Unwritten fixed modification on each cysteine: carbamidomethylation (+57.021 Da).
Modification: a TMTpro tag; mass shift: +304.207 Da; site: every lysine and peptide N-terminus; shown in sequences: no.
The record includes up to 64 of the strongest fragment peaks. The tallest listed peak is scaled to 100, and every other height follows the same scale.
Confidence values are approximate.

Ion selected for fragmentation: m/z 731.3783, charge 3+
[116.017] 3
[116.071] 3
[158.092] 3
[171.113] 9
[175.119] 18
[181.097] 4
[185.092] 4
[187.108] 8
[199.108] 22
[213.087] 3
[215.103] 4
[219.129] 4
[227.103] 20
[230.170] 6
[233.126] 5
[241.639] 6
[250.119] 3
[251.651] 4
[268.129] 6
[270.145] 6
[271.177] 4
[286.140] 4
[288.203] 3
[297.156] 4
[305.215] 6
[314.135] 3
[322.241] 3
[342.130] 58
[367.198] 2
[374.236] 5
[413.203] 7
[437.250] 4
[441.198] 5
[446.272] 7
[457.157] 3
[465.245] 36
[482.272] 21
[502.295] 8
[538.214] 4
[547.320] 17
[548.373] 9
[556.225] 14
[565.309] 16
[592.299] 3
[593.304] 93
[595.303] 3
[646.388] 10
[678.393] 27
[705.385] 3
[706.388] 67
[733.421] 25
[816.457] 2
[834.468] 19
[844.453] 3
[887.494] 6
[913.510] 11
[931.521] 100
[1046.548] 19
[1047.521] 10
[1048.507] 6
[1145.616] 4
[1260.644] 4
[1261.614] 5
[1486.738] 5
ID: CQLPEDVDPTSVTSALR (99%)
Modifications: only the fixed ones; Chemical formula: C86[13C]7H155N23[15N]2O33S; Theoretical neutral mass: 2191.1115 Da; Mass error: +0.7 ppm; Explained intensity: 84%; Backbone bonds with an ion: 14 of 16; Order not fixed by the main ion series: P4-E5, S14-A15
Identified fragments: y1+ at 175.12; y2+ at 288.20; y4+ at 446.27; y5+ at 547.32; y6+ at 646.39; y7+ at 733.42; y8+ at 834.47; y9+ at 931.52; y10+ at 1046.55; y11+ at 1145.62; y12+ at 1260.64; y14+ at 1486.74; b1+ at 465.25; b2+ at 593.30; b3+ at 706.39; b8+ at 1261.61; y1-NH3+ at 158.09; y2-NH3+ at 271.18; y8-H2O+ at 816.46; y9-H2O+ at 913.51; a1+ at 437.25; a2+ at 565.31; a3+ at 678.39; internal PT-CO at 171.11; internal PT-H2O at 181.10; internal DP-CO at 185.09; internal SV at 187.11; internal PT at 199.11; internal DP at 213.09; internal DV at 215.10; internal PE at 227.10; internal PTS-H2O at 268.13; internal PTS at 286.14; internal DPT at 314.14; internal PED at 342.13; internal VDPT at 413.20; internal PEDV at 441.20; internal PEDVD at 556.23; cleaved tag at 305.22

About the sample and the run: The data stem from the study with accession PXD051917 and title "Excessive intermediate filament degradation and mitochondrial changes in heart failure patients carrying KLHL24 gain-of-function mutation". Species: Homo sapiens. Peptides were generated by digestion with trypsin. Acquisition details: instrument Orbitrap Exploris 480, fragmentation HCD.